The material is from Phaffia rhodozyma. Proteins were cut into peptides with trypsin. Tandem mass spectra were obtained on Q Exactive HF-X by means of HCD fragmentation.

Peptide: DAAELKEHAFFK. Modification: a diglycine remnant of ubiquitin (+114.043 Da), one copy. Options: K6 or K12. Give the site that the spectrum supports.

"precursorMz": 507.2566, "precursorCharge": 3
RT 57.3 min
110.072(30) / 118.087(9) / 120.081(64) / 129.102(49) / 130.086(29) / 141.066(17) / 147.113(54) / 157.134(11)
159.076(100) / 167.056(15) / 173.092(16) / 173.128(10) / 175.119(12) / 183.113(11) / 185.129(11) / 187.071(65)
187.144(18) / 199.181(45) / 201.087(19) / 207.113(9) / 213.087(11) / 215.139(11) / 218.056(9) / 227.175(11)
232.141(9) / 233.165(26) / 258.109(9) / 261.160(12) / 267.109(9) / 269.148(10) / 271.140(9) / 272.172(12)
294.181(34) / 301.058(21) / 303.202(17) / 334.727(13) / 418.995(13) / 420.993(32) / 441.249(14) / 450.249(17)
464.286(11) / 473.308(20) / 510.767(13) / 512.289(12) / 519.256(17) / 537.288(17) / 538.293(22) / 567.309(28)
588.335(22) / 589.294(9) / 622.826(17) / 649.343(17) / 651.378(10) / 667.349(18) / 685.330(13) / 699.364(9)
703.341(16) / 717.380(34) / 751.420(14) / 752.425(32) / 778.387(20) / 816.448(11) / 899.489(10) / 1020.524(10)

There is a fit between y1 at 147.113, y2 at 294.181 and y6 at 778.387 and K6, and none between y1 at 147.113, y2 at 294.181 and y6 at 778.387 and K12. Modified at K6: DAAELK(gg)EHAFFK.

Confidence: near certain
Fragment annotation: y1 147.113, y2 294.181, y3 441.249, y4 512.289, y5 649.343, y6 778.387, y7 1020.524, y7^2+ 510.767, y8^2+ 567.309, y10^2+ 667.349, b2 187.071, b3 258.109, y1-H2O 129.102, y1-NH3 130.086, y9-H2O^2+ 622.826, a2 159.076, AE-CO internal 173.092, AE internal 201.087, EH internal 267.109, imm H 110.072, imm F 120.081